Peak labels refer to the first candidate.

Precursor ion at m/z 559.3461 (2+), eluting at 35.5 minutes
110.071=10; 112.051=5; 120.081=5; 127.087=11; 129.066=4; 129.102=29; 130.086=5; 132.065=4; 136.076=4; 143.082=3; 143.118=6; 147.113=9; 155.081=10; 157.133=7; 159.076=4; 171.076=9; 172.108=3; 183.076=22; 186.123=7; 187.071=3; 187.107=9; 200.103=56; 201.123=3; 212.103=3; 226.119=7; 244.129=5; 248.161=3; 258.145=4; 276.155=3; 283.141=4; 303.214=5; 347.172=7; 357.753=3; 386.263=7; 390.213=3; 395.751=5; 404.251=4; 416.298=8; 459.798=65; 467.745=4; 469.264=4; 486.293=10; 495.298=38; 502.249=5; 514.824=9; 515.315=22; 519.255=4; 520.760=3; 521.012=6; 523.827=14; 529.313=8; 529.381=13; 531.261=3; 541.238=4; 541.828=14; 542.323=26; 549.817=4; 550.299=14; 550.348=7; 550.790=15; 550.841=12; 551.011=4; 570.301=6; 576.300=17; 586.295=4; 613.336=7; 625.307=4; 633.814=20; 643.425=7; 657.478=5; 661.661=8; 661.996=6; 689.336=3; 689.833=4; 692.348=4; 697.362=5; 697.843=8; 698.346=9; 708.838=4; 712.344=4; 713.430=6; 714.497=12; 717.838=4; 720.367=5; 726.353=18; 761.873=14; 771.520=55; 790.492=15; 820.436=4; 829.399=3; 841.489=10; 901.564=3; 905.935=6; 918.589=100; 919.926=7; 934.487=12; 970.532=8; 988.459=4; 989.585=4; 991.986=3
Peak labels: 147.11: y1, 303.21: y2, 416.30: y3, 529.38: y4, 657.48: y5, 714.50: y6, 357.75: y6++, 771.52: y7, 386.26: y7++, 918.59: y8, 459.80: y8++, 523.83: y9++, 200.10: b2, 347.17: b3, 486.29: b9++, 129.10: y1-H2O, 130.09: y1-NH3, 901.56: y8-NH3, 515.32: y9-NH3++, 183.08: b2-NH3, 172.11: a2, 186.12: internal-GK, 390.21: internal-FGGK, 120.08: Imm-F
Match: AQFGGKILRK
Probability: 0.99
PTMs: none; Error: +0.8 ppm; Share of listed intensity explained: 46%; Cleavages seen: 9 of 9; Neutral mass: 1116.678 Da; Residues whose order the peaks leave open: none

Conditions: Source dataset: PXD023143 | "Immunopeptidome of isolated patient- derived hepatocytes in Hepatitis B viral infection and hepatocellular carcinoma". Sample species: Homo sapiens. The experiment did not involve protease digestion of the sample. The instrument in this experiment was Orbitrap Fusion Lumos; ions were fragmented by HCD.